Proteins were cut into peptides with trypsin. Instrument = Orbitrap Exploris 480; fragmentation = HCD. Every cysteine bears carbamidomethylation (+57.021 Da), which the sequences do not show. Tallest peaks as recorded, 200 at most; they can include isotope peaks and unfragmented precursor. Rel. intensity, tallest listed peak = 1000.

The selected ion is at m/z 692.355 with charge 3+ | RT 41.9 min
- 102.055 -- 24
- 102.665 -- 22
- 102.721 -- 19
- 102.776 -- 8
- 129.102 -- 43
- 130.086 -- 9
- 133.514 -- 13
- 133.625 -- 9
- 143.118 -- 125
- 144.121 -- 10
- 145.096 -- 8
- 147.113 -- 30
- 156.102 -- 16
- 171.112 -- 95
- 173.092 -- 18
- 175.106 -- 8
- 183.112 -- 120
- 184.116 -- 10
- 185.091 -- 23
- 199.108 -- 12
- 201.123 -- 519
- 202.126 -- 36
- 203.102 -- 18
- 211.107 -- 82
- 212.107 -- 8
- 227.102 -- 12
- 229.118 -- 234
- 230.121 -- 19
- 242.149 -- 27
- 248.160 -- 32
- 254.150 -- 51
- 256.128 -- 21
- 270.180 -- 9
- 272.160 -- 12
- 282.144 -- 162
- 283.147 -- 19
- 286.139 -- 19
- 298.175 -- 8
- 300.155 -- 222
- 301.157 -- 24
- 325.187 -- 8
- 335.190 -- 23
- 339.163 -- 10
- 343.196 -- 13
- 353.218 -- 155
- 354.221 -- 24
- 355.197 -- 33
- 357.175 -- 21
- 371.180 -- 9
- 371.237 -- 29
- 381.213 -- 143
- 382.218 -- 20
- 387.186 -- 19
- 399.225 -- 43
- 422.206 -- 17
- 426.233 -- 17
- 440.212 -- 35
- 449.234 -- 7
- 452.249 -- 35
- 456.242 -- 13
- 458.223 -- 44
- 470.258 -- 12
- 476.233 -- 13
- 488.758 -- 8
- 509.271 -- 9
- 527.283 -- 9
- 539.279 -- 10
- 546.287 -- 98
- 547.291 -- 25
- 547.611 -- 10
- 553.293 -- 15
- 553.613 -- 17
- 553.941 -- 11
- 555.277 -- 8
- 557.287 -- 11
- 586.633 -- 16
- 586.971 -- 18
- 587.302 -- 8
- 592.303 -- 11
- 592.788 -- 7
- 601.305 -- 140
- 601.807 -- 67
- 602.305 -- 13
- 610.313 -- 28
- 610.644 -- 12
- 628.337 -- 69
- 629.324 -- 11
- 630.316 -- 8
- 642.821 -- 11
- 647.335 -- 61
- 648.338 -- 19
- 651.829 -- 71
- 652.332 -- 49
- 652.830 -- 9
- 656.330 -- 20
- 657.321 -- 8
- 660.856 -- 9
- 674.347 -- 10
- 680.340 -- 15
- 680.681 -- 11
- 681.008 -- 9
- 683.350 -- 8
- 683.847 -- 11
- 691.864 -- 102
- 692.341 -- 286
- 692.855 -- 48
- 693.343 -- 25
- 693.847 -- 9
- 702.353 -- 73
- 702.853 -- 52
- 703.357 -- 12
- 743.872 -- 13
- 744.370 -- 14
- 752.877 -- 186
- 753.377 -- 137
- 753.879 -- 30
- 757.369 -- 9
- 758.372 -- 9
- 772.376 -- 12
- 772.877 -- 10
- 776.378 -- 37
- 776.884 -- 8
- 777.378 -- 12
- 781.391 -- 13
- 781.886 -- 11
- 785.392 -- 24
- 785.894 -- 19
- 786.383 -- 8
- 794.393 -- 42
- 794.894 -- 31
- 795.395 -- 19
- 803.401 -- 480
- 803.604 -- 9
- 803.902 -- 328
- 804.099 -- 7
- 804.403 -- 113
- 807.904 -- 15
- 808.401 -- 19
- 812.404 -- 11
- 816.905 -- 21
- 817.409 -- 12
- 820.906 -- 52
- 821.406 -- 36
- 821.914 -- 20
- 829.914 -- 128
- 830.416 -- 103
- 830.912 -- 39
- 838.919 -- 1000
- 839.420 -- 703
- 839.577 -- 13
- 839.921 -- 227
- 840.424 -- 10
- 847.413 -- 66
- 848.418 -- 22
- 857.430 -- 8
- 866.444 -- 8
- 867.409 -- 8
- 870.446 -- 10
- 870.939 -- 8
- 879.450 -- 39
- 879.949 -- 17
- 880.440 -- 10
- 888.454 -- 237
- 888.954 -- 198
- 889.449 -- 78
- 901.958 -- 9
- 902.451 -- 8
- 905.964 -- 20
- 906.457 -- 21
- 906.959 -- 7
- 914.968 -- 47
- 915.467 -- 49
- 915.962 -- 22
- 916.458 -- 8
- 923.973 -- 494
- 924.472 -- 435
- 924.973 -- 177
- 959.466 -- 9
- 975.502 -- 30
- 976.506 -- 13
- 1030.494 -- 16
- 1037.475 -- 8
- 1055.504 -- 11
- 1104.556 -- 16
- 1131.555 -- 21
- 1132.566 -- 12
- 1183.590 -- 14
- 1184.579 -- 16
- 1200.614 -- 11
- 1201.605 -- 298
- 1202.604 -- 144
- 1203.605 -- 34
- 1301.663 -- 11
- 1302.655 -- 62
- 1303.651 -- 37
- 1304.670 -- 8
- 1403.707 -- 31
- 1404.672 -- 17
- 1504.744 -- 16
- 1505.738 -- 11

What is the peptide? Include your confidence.
1. EVAVATTTTPEKAETPNSTK 0.99

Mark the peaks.
y1 +K	147.113
y2 +T	248.160
y3 +S	335.190
y4 +N	449.234
y5 +P	546.287
y6 +T	647.335
y7 +E	776.378
y8 +A	847.413
y9 +K	975.502
y10 +E	1104.556
y11 +P	1201.605
y11^2	601.305
y12 +T	1302.655
y12^2	651.829
y13 +T	1403.707
y13^2	702.353
y14 +T	1504.744
y14^2	752.877
y15^2 +T	803.401
y16^2 +A	838.919
y17^2 +V	888.454
y18^2 +A	923.973
b2 +EV	229.118
b3 +A	300.155
b4 +V	399.225
b5 +A	470.258
y1-18	129.102
y1-17	130.086
y6-18	629.324
y7-18	758.372
y11-18	1183.590
y11-17	1184.579
y11-18^2	592.303
y11-17^2	592.788
y12-18^2	642.821
y14-18^2	743.872
y14-17^2	744.370
y15-18^2	794.393
y16-18^2	829.914
y17-18^2	879.450
y18-18^2	914.968
b2-18	211.107
b3-18	282.144
b4-18	381.213
b5-18	452.249
b6-18	553.293
a1	102.055
a2	201.123
a3	272.160
internal VA-28	143.118
internal AT-28	145.096
internal VA	171.112
internal AT	173.092
internal TT-28	175.106
internal TT-18	185.091
internal TP	199.108
internal TT	203.102
internal PE	227.102
internal AVA	242.149
internal VAV	270.180
internal AVAT	343.196
internal PEK	355.197
internal PEKA	426.233
internal TPEK	456.242
internal EKAE	458.223
internal PEKAE	555.277
internal VA-28 13C	144.121
a2 13C	202.126
b2 13C	230.121
b3-18 13C	283.147
b3 13C	301.157
b4-18 13C	382.218
y5 13C	547.291
y11^2 13C	601.807
y11^2 13C2	602.305
y6 13C	648.338
y12^2 13C	652.332
y12^2 13C2	652.830
y13^2 13C	702.853
y13^2 13C2	703.357
y14^2 13C	753.377
y14^2 13C2	753.879
y7 13C	777.378
y15-18^2 13C	794.894
y15-18^2 13C2	795.395
y15^2 13C	803.902
y15^2 13C2	804.403
y16-18^2 13C	830.416
y16-18^2 13C2	830.912
y16^2 13C	839.420
y16^2 13C2	839.921
y16^2 13C3	840.424
y8 13C	848.418
y17-18^2 13C	879.949
y17^2 13C	888.954
y17^2 13C2	889.449
y18-18^2 13C	915.467
y18-18^2 13C2	915.962
y18-18^2 13C3	916.458
y18^2 13C	924.472
y18^2 13C2	924.973
y9 13C	976.506
y11 13C	1202.604
y11 13C2	1203.605
y12 13C	1303.651
y14 13C	1505.738

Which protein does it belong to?
Transcription termination factor Rho (rho, A0AAQ0RRM6, Bacteroides intestinalis), residues 128 to 147.

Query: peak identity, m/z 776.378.
The annotation at m/z 776.378 is y7, which stands for the last 7 residues (ETPNSTK), charge 1+.